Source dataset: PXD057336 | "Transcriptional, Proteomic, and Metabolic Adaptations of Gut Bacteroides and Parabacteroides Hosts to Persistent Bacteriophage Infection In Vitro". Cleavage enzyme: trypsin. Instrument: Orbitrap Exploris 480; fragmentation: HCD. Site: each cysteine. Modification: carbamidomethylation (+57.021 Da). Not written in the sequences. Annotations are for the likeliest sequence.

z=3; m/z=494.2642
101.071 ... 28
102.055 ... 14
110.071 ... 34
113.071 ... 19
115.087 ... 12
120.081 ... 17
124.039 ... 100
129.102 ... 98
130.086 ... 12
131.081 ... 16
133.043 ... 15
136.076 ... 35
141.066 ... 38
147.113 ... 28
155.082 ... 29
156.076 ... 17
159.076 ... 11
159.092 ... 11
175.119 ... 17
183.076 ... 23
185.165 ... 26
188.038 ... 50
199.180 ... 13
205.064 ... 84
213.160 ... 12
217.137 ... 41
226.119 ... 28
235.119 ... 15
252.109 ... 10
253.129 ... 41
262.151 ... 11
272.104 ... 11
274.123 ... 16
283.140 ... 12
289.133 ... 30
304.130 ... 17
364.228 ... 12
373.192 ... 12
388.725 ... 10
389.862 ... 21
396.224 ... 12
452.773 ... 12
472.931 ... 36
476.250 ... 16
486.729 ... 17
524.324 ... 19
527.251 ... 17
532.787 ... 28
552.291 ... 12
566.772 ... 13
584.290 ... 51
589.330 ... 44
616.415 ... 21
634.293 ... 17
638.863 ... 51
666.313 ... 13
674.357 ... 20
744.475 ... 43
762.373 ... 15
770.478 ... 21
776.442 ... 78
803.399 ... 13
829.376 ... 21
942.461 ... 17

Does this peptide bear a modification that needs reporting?
Yes, specifically oxidation on M2.

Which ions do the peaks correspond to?
156.076 (y1 +H), 253.129 (y2 +P), 776.442 (y7), 388.725 (y7++), 452.773 (y8++ +K), 532.787 (y9++ +C), 589.330 (y10++ +L), 638.863 (y11++ +V), 205.064 (b2 +GM(+15.99)), 304.130 (b3 +V), 235.119 (y2-H2O), 141.066 (b2-CH4SO), 472.931 (precursor-CH4SO+++), 283.140 (int PGQ), 373.192 (int VLC), 396.224 (int PGQI), 101.071 (immonium Q), 110.071 (immonium H), 133.043 (immonium C(cam))

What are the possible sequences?
GM(+15.99)VLCKPGQIKPH
Confidence in the match: 99%

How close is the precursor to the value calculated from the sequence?
The error is +1.2 ppm, given a calculated m/z of 494.2636.

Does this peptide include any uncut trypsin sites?
No missed sites.

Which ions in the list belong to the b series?
b2 and b3.